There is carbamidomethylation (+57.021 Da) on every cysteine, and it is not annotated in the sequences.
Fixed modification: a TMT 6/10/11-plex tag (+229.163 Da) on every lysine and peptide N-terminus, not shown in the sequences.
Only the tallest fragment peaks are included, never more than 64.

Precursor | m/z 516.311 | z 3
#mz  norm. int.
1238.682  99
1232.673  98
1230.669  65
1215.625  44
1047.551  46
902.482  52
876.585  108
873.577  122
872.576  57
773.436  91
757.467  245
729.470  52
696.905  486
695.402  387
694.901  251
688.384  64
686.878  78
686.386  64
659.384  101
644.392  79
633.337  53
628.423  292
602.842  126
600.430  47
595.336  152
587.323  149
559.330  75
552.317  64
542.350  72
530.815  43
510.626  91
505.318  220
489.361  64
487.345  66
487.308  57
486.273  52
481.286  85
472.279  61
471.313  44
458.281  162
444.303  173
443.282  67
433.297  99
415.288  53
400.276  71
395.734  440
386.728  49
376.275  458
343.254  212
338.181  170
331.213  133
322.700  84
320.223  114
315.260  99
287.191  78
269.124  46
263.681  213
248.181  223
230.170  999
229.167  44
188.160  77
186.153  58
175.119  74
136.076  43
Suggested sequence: LTALEEREK
Estimated probability: 0.99
Close rivals: none
Mods: only the fixed ones
Molecular formula: C62[13C]8H121N15[15N]2O21
Monoisotopic mass: 1545.9132 Da
Explained intensity: 47%
Bond coverage: 7 of 8
Protein: Spectrin beta chain, non-erythrocytic 2 (SPTBN2, O15020)
Location: 2075-2083
Organism: Homo sapiens
Order taken from the database: A3-L4
Ions assigned:
* 230.170 = tag ion
* 315.260 = a1
* 322.700 = y3-NH3^2
* 331.213 = y3^2
* 343.254 = b1
* 376.275 = y1
* 386.728 = y4-H2O^2
* 395.734 = y4^2
* 444.303 = b2
* 487.308 = y2-H2O
* 487.345 = a3
* 505.318 = y2
* 552.317 = y7^2
* 600.430 = a4
* 602.842 = y8^2
* 628.423 = b4
* 644.392 = y3-NH3
* 729.470 = a5
* 757.467 = b5
* 773.436 = y4-NH3
* 902.482 = y5-NH3

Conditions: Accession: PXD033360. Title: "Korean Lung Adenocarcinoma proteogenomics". Sample: Homo sapiens. Sample conditions: material: lung tissue; clinical group: never-smoker lung adenocarcinoma without EGFR or ALK alteration; extract: tryptic peptides, high-pH reversed-phase fraction, global proteome; fraction: 18. The protein sample was treated with trypsin for digestion. MS instrument: Q Exactive | fragmentation: HCD.